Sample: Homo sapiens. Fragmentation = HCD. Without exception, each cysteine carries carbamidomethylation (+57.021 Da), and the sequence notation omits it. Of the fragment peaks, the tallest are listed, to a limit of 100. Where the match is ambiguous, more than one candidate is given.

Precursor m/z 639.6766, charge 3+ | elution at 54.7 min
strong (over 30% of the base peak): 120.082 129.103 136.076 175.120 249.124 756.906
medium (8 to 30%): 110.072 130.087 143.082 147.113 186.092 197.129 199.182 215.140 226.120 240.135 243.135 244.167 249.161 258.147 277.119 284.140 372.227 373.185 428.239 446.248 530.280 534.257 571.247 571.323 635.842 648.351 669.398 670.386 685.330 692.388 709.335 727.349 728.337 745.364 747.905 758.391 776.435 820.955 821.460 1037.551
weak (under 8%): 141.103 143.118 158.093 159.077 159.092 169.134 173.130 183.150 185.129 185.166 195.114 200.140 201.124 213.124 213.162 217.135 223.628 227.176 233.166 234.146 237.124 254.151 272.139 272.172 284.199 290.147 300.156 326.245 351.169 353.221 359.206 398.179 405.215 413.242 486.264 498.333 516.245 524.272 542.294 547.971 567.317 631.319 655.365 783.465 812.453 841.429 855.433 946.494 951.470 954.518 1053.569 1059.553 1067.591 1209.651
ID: FEKELEGILLPSDRDR (confidence 99%)
Mods: none; Molecular formula: C84H137N23O28; Theoretical neutral mass: 1916.0003 Da; Precursor error: +4.0 ppm; Bond coverage: 10 of 15; Source protein: Protein OS-9 (OS9, Q13438); Residues: 436-451; Order taken from the database: F1-E2, G7-I8, P11-D13
Interpreted peaks: y1 = 175.120, y2 = 290.147, y3 = 446.248, y3^2 = 223.628, y6 = 745.364, y6^2 = 373.185, y8^2 = 486.264, y10^2 = 571.323, y11^2 = 635.842, y12^2 = 692.388, y13^2 = 756.906, y14^2 = 820.955, b2 = 277.119, b3 = 405.215, b4 = 534.257, b8 = 946.494, y1-17 = 158.093, y2-18 = 272.139, y3-18 = 428.239, y6-18 = 727.349, y6-17 = 728.337, y7-17 = 841.429, y9-17 = 1067.591, y13-18^2 = 747.905, b4-18 = 516.245, a2 = 249.124, internal IL-28 = 199.182, internal EL-28 = 215.140, internal IL = 227.176, internal EK-18 = 240.135, internal EL = 243.135, internal EK = 258.147, internal GIL = 284.199, internal LEG = 300.156, internal LEGI = 413.242, internal PSDRD = 571.247, F immonium = 120.082, y14^2+i = 821.460